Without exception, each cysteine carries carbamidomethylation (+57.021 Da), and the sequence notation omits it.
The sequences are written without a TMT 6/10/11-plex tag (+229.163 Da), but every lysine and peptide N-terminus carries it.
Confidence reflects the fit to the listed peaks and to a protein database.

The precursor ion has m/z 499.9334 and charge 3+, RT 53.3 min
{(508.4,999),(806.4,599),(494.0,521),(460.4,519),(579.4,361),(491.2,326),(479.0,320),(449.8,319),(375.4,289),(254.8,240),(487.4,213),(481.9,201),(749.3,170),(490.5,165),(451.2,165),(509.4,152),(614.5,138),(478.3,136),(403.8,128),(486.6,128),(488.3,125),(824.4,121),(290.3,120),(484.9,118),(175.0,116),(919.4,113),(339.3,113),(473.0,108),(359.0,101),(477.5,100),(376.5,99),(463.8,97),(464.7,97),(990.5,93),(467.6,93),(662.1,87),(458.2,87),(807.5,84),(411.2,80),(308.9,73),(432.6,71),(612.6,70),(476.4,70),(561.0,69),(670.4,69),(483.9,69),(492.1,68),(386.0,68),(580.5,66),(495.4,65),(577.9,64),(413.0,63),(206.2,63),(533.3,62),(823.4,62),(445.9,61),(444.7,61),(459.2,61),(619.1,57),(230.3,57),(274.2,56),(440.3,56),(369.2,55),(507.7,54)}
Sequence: DSTTDGLAPHVR
How sure: confident
Modified residues: only the fixed ones
Molecular formula: C60[13C]4H105N18[15N]O22
Monoisotopic mass: 1496.7786 Da
Matched intensity: 56%
Cleavages seen: 8 of 11
Neutral mass: 1496.778 Da
Fragment matches: 175.0 -> y1, 274.2 -> y2, 411.2 -> y3, 206.2 -> y3^2, 508.4 -> y4, 254.8 -> y4^2, 579.4 -> y5, 290.3 -> y5^2, 375.4 -> y7^2, 533.3 -> b3, 806.4 -> b6, 403.8 -> b6^2, 919.4 -> b7, 460.4 -> b7^2, 990.5 -> b8, 491.2 -> y4-NH3, 451.2 -> b7-H2O^2, 749.3 -> b5 or y7, 494.0 -> precursor-H2O^3, 492.1 -> y4-NH3 isotope, 509.4 -> y4 isotope, 580.5 -> y5 isotope, 807.5 -> b6 isotope

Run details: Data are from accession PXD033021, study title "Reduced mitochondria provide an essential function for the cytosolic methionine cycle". The sample was obtained from Paratrimastix pyriformis. Sample details: material: cells; tmt channels: differential centrifugation subcellular fractions (LOPIT). Digested with trypsin. Run on Orbitrap Fusion, fragmented with CID. MS2 resolution: low (0.5 m/z tolerance).